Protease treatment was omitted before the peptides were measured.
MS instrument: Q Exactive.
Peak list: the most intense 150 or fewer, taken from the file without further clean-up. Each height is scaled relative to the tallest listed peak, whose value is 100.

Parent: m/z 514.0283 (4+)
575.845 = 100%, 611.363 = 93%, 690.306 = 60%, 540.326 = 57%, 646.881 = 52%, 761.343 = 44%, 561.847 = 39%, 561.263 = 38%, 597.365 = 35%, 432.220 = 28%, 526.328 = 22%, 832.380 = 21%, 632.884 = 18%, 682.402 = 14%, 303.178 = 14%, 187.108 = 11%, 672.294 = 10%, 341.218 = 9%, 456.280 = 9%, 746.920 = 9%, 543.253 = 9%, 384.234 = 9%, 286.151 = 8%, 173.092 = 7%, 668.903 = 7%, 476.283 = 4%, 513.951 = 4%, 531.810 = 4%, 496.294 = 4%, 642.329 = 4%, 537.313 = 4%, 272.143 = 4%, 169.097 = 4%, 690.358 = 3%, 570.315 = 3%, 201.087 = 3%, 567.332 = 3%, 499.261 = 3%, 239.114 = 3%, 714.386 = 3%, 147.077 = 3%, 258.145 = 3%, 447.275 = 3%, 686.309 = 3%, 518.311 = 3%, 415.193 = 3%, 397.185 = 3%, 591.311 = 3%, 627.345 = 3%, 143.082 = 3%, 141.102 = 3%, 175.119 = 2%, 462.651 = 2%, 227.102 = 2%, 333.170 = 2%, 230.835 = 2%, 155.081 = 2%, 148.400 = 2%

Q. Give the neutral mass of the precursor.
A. The value is 2052.084 Da, the product of (m/z − 1.00728) and 4.

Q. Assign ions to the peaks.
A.
  147.077 y1 +Q
  303.178 y2 +R
  432.220 y3 +E
  561.263 y4 +E
  690.306 y5 +E
  761.343 y6 +A
  832.380 y7 +A
  456.280 b9^2
  540.326 b11^2 +PA
  575.845 b12^2 +A
  384.234 b12^3
  611.363 b13^2 +A
  646.881 b14^2 +A
  682.402 b15^2 +A
  746.920 b16^2 +E
  286.151 y2-NH3
  415.193 y3-NH3
  543.253 y4-H2O
  672.294 y5-H2O
  447.275 b9-H2O^2
  496.294 b10-NH3^2
  531.810 b11-NH3^2
  567.332 b12-NH3^2
  141.102 int(PA-CO)
  143.082 int(AA)
  155.081 int(AT-H2O)
  169.097 int(PA)
  173.092 int(AT)
  201.087 int(AE)

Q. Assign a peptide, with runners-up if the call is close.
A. GAKRRAVATPAAAAAEEERQ (prob. 99%)

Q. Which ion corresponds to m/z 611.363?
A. m/z 611.363: b13^2, the first 13 residues (GAKRRAVATPAAA), charge 2+.

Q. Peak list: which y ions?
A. y1, y2, y3, y4, y5, y6 and y7.

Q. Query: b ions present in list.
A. b9, b11, b12, b13, b14, b15 and b16.

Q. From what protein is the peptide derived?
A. Large neutral amino acids transporter small subunit 1 (Slc7a5, Q9Z127, Mus musculus), residues 5 to 24.